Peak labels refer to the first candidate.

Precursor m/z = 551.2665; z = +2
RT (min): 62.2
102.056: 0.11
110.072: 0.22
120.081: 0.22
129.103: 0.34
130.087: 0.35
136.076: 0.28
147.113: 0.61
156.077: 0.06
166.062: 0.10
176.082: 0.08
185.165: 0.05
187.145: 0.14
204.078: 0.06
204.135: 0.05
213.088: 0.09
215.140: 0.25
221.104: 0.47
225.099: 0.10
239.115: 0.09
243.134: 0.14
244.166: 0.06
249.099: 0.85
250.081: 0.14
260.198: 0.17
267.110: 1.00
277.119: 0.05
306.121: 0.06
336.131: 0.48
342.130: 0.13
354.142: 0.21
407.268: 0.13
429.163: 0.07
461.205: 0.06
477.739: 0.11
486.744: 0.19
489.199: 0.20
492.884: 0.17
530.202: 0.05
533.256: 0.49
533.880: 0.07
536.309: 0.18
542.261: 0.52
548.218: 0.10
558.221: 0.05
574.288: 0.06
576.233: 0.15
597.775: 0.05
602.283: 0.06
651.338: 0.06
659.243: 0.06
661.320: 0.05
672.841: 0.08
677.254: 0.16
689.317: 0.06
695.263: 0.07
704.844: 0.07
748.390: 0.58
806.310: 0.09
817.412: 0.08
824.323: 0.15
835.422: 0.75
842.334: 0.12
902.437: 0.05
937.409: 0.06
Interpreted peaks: y_1 = 147.113, y_2 = 260.198, y_3 = 407.268, y_4 = 536.309, y_5 = 651.338, y_6 = 748.390, y_7 = 835.422, y_8^2 = 486.744, b_2 = 267.110, b_3 = 354.142, b_6 = 695.263, b_7 = 842.334, y_1-H2O = 129.103, y_1-NH3 = 130.087, y_7-H2O = 817.412, y_8-H2O^2 = 477.739, b_2-H2O = 249.099, b_3-H2O = 336.131, b_6-H2O = 677.254, b_7-H2O = 824.323, b_8-H2O = 937.409, a_1 = 102.056, a_2 = 239.115, prec-H2O^2 = 542.261, int(PD) = 213.088, int(HS) = 225.099, int(EF) = 277.119, int(PDE) = 342.130, int(SPDE) = 429.163, int(PDEF) = 489.199, int(PDEFI) = 602.283, imm H = 110.072, imm F = 120.081
Proposed peptides:
* EHSPDEFIK	0.99
Chemical formula: C49H72N12O17
Calculated monoisotopic mass: 1100.5138 Da
Backbone bonds with an ion: 8 of 8
Organism: Homo sapiens
Observed mass: 1100.518 Da
Order taken from the database: none

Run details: The material is from Homo sapiens. Sample conditions: material: colorectal tissue, microdissected cells (FFPE); clinical group: adenoma. Enzyme: trypsin. Fragmentation method: HCD.